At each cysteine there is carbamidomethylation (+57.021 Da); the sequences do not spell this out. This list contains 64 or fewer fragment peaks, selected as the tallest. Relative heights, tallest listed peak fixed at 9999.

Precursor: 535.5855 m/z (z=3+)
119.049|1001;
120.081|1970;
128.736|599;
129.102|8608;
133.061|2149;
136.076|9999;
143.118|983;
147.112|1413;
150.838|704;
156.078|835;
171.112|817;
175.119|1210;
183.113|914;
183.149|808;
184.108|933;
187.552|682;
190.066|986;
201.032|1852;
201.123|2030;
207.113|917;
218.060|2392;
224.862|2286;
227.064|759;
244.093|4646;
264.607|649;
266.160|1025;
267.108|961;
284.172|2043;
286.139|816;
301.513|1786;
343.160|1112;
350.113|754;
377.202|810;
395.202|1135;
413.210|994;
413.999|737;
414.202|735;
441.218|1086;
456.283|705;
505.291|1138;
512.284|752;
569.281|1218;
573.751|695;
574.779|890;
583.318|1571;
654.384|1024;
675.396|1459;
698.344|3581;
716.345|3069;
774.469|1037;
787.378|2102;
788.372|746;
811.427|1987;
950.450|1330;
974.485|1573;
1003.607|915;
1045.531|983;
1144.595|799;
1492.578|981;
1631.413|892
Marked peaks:
129.102  y1-H2O
136.076  Y immonium
147.112  y1
190.066  a2
207.113  y3(2+)
218.060  b2
266.160  y2-H2O
284.172  y2
286.139  int DAV
343.160  int DQV
395.202  y3-H2O
413.210  y3
512.284  y4
583.318  y5
698.344  y6
811.427  y7
974.485  y8
1045.531  y9
1144.595  y10
Possible peptides:
  GCDQVAYLDAVEHK, probability 99%
Calculated monoisotopic mass: 1603.7301 Da
Error: +2.9 ppm
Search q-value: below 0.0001
Protein match: branched-chain-amino-acid transaminase (OGH68_26125, A0ABY6IF85)
Residues: 221-234
Protein's organism: Streptomyces peucetius
Precursor neutral mass: 1603.735 Da
Residues the ladder does not order: G1-C2, D3-Q4
Likely co-fragmented peptide: KVDLPTYAFQHER [z=3] - y1 175.119, y3 441.218, b4 456.283, y4 569.281, b6 654.384, y5 716.345, y6 787.378, y7 950.450

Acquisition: Species sampled: Streptomyces peucetius subsp. caesius. Proteins were cut into peptides with trypsin. MS2 spectra: HCD, acquired on Q Exactive HF.